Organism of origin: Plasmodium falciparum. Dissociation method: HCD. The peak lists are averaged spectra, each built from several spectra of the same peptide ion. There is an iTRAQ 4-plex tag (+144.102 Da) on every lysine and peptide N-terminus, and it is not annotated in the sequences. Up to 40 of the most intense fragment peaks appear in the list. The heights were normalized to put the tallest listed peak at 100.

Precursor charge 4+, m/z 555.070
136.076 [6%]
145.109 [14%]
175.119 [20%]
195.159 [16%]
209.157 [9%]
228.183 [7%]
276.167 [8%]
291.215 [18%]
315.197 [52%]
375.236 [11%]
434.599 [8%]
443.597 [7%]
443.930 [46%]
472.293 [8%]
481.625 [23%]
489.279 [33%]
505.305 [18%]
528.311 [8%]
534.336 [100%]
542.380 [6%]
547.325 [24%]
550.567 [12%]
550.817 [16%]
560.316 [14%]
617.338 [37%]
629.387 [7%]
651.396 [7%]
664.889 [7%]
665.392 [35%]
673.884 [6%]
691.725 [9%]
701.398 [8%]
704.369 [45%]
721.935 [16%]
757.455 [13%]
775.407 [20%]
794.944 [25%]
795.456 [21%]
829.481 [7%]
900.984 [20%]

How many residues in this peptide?
17 residues long.

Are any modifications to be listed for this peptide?
The answer is no.

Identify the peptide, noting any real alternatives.
KPDLEKGELASGANVTR
Conf.: almost certain

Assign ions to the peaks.
145.109 = whole tag | 175.119 = y1 | 209.157 = b1(2+) | 276.167 = y2 | 315.197 = b3(2+) | 375.236 = y3 | 443.930 = b8(3+) | 481.625 = b9(3+) | 489.279 = y4 | 505.305 = b10(3+) | 550.567 = p-H2O(4+) | 550.817 = p-NH3(4+) | 560.316 = y5 | 617.338 = y6 | 629.387 = b3 | 665.392 = b8(2+) | 673.884 = y12(2+) | 704.369 = y7 | 721.935 = b9(2+) | 757.455 = b10(2+) | 775.407 = y8 | 794.944 = y14(2+) | 795.456 = y14(2+) 13C | 829.481 = b12(2+) | 900.984 = y16(2+)

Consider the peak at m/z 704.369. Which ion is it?
At m/z 704.369 the ion is y7, which denotes the last 7 residues (SGANVTR), charge 1+.

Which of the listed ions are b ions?
b1, b3, b8, b9, b10 and b12.